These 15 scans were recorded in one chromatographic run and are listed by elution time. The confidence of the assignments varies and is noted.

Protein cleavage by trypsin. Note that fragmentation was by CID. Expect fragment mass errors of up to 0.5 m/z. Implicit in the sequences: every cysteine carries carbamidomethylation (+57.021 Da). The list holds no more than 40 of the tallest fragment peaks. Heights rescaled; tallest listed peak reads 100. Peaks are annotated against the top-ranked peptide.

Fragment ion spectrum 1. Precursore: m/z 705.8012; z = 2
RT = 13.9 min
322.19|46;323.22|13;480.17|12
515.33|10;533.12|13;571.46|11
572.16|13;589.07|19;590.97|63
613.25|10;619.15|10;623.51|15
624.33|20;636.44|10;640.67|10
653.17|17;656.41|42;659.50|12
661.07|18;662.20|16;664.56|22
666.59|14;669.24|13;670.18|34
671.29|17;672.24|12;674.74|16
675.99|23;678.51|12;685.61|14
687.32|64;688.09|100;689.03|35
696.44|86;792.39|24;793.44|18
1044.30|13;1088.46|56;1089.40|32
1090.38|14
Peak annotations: none made
Sequence: no confident match

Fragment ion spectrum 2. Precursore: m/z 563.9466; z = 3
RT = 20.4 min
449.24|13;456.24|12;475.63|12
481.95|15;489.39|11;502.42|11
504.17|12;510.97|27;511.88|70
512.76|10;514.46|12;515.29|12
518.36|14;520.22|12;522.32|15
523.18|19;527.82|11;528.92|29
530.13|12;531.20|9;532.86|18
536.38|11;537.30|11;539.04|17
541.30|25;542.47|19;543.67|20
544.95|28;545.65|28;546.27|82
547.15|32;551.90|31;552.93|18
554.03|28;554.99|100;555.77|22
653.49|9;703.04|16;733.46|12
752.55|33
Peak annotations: y12++ = 703.04 | y13++ = 752.55
Sequence: GQVVNGDKDVEYTHK at M+1
Posterior probability: 35%

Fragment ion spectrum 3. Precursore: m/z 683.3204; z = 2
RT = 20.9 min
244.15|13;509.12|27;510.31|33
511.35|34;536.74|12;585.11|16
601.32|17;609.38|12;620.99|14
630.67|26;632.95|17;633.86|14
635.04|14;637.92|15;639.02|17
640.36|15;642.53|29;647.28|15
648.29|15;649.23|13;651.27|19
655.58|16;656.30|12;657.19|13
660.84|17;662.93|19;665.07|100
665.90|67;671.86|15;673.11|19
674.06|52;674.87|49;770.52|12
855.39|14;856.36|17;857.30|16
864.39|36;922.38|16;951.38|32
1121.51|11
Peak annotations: none made
Sequence: no reliable match

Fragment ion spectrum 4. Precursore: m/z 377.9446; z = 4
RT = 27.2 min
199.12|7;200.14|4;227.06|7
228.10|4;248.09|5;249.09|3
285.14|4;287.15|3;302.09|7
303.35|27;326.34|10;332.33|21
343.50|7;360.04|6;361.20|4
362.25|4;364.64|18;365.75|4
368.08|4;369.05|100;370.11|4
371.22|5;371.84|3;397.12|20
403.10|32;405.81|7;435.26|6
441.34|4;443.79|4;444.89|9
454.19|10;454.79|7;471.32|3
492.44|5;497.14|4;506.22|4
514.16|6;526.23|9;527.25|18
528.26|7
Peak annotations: b2 = 302.09 | y8+++ = 303.35 | y9+++ = 332.33 | y11+++ = 403.10 | y8++ = 454.19 | b4 = 514.16
Sequence: WDPDSPSTKPHLK at M+1
Posterior probability: 99%
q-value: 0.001

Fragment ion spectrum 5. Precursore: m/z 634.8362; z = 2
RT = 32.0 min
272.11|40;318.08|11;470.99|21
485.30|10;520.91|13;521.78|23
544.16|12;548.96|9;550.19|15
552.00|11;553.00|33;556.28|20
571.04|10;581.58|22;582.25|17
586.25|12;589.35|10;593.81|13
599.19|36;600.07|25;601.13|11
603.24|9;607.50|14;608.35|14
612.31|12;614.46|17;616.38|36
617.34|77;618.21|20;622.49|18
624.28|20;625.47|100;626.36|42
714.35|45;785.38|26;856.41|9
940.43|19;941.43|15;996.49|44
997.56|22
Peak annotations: y2 = 272.11 | y8++ = 470.99 | y5 = 586.25 | precursor-H2O++ = 625.47 | y6 = 714.35 | y8 = 940.43 | b9 = 996.49 | b9 isotope = 997.56
Sequence: LLTPEQQADPR at M+1
Posterior probability: 99%
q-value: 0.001

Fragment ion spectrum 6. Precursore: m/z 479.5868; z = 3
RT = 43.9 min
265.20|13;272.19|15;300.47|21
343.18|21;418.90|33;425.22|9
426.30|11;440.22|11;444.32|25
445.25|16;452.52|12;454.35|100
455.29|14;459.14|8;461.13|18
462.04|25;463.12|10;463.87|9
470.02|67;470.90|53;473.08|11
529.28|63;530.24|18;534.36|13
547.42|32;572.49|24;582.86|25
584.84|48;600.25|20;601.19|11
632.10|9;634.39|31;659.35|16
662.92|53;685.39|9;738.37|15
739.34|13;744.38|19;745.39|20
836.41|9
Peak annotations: y4++ = 265.20 | y2 = 272.19 | y3 = 343.18 | b9++ = 418.90 | b10++ = 454.35 | y4 = 529.28 | y4 isotope = 530.24 | b11++ = 547.42 | b12++ = 582.86 | y5 = 600.25 | b9 = 836.41
Sequence: AHEGAISGIAWAPR at M+1
Posterior probability: 80%

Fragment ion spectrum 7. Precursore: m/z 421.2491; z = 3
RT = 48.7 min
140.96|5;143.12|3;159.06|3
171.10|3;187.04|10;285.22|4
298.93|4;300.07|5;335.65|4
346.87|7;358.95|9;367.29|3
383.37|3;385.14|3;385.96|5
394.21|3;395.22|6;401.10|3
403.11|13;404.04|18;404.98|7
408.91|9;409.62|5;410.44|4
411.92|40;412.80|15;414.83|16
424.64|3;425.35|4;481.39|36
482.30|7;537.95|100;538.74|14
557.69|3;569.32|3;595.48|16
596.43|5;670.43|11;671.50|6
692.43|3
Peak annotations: a2 = 159.06 | b2 = 187.04 | b5++ = 285.22 | b3 = 300.07 | y9+++ = 358.95 | b4-H2O = 395.22 | precursor-H2O+++ = 414.83 | y7++ = 424.64 | y8++ = 481.39 | y9++ = 537.95 | b5 = 569.32 | y10++ = 595.48 | y6 = 692.43
Sequence: ADLLRPFTVTK at M+1
Posterior probability: 99%
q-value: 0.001

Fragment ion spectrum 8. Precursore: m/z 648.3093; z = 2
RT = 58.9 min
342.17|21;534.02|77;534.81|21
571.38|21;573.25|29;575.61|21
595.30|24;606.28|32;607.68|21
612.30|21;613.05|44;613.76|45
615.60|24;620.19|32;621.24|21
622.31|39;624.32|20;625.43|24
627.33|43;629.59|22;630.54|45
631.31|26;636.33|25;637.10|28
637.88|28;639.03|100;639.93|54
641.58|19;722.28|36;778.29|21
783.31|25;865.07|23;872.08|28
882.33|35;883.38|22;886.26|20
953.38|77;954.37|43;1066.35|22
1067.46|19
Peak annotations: b3 = 342.17 | y9++ = 534.02 | b5 = 573.25 | b6-H2O = 612.30 | precursor-H2O++ = 639.03 | y6 = 722.28 | y7 = 882.33 | y7 isotope = 883.38 | y8 = 953.38 | y8 isotope = 954.37 | y9 = 1066.35
Sequence: DIIACGFDVER at M+1
Posterior probability: 99%
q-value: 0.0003

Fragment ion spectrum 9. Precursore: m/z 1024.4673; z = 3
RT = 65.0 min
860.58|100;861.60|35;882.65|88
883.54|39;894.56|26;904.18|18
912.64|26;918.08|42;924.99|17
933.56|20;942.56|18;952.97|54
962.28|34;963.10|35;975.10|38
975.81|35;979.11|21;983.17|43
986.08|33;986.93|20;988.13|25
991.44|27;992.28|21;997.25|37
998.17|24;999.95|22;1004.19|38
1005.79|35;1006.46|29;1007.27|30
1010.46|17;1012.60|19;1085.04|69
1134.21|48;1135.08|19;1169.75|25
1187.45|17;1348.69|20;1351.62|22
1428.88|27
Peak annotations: y15++ = 860.58 | y16-H2O++ = 924.99 | y25+++ = 952.97 | y17++ = 962.28 | y20++ = 1134.21 | y21++ = 1169.75 | b11-NH3 = 1187.45 | y24++ = 1348.69 | b12 = 1351.62 | y25++ = 1428.88
Sequence: ITCDENAVDEGFPYARPSVCELTGDVR at M+1
Posterior probability: 65%

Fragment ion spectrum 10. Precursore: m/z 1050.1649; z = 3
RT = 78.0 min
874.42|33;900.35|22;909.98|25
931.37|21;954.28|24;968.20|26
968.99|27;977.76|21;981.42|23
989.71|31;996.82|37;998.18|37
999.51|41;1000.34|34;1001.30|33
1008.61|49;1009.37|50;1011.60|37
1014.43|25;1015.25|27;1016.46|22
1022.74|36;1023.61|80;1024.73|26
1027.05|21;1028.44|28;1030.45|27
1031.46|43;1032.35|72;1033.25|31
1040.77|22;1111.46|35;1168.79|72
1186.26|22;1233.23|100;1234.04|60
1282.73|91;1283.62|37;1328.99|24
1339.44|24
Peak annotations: y16++ = 954.28 | y17++ = 989.71 | b19-H2O++ = 1027.05 | y20++ = 1111.46 | y21++ = 1168.79 | y22++ = 1233.23 | y23++ = 1282.73 | y24++ = 1339.44
Sequence: LDELLVEDDGAASYDFAFVDADKPNYVR at M+1
Posterior probability: 90%
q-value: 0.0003

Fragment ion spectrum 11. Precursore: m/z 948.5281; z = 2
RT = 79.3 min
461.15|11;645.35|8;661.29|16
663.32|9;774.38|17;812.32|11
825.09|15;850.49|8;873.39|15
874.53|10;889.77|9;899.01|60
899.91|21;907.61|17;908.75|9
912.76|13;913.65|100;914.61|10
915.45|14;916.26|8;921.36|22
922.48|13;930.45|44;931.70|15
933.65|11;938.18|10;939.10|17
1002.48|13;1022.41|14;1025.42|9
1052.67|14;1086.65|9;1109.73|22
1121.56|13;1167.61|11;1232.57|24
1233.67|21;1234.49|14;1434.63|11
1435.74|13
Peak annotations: y8 = 850.49 | b10 = 873.39 | b10 isotope = 874.53 | y9 = 921.36 | y9 isotope = 922.48 | precursor-H2O++ = 939.10 | y10 = 1022.41 | y11 = 1109.73 | y15-NH3 = 1434.63
Sequence: AAVTTTLAGSTAALTTLFGK at M+1
Posterior probability: 65%

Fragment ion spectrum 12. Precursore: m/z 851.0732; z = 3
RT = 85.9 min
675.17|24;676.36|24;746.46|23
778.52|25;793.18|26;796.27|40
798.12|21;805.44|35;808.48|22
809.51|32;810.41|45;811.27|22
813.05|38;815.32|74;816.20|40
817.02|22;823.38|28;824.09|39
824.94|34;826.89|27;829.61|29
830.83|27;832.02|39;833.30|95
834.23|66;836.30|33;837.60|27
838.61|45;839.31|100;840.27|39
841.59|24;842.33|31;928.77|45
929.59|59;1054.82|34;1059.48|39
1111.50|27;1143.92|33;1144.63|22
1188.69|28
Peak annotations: none made
Sequence: unknown

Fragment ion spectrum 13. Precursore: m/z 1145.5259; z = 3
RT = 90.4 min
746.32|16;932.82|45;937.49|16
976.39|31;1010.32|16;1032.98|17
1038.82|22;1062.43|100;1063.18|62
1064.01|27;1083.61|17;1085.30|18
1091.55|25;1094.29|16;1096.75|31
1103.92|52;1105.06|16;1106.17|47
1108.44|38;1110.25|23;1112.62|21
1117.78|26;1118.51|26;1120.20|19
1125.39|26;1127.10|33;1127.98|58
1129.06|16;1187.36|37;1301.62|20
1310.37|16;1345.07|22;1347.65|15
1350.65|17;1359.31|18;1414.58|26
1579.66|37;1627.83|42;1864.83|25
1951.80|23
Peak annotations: b7 = 746.32 | y10 = 1062.43 | b22++ = 1187.36 | y25++ = 1345.07 | b25-H2O++ = 1347.65 | b26++ = 1414.58
Sequence: EATTETLPDFSYIASGAYLENVPIEN(deam)GDSSDK
Posterior probability: 50%

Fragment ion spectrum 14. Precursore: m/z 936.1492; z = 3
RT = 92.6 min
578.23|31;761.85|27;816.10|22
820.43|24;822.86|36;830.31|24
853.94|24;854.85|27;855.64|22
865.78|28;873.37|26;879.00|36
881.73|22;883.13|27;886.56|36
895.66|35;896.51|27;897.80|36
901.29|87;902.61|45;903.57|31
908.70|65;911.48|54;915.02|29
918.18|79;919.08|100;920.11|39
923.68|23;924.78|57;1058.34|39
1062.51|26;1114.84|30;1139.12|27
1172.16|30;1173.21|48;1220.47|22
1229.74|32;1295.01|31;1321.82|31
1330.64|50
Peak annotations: y5 = 578.23 | y7 = 820.43 | b15++ = 873.37 | y15++ = 897.80 | b8 = 911.48 | y9 = 1062.51 | b22++ = 1295.01 | b23++ = 1330.64
Sequence: VHLIYAN(deam)VTYDDILLLEELDNMAK
Posterior probability: 35%
Close rivals: VHLIYANVTYDDILLLEELDNMAK at M+1 30%

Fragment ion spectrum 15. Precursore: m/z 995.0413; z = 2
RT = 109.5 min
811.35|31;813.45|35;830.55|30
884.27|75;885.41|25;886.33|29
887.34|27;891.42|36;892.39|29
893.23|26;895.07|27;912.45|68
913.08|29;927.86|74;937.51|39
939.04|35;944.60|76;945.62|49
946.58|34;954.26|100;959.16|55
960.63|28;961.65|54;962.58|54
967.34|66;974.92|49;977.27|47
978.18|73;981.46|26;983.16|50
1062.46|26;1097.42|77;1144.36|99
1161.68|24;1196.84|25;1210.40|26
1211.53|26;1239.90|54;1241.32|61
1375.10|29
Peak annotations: b8-NH3 = 811.35 | y9 = 891.42 | b11 = 1097.42
Sequence: SVAQLEAEVVAMTAALLGSK at M+1
Posterior probability: 25%